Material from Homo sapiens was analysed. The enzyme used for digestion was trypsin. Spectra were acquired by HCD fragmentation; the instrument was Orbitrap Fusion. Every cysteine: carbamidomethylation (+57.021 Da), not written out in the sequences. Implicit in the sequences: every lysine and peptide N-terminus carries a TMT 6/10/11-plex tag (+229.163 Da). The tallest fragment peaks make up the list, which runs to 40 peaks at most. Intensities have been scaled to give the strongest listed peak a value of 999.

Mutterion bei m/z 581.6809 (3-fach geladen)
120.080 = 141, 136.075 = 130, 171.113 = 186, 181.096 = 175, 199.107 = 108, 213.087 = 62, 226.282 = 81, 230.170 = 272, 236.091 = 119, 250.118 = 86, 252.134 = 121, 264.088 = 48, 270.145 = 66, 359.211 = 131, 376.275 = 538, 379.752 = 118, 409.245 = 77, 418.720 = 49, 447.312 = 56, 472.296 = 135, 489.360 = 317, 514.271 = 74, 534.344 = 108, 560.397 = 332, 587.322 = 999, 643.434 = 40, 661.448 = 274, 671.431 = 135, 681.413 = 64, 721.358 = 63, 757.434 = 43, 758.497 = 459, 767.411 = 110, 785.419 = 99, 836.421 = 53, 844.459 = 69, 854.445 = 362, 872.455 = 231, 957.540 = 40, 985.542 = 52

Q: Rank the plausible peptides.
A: EIDPTSIPTAIK, 99%

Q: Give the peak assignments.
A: b3 at 587.322; y1 at 376.275; y5 at 758.497; b6-H2O at 854.445; y3 at 560.397; y2 at 489.360; y4 at 661.448; cleaved tag at 230.170; b6 at 872.455; internal PT-CO at 171.113; internal PT-H2O at 181.096; b2 at 472.296; b1 at 359.211; internal PTA-H2O at 252.134; y5²⁺ at 379.752; b5-H2O at 767.411; internal PT at 199.107; b5 at 785.419; a6 at 844.459; internal PTA at 270.145; internal DP at 213.087; b7 at 985.542; y4-H2O at 643.434; a7 at 957.540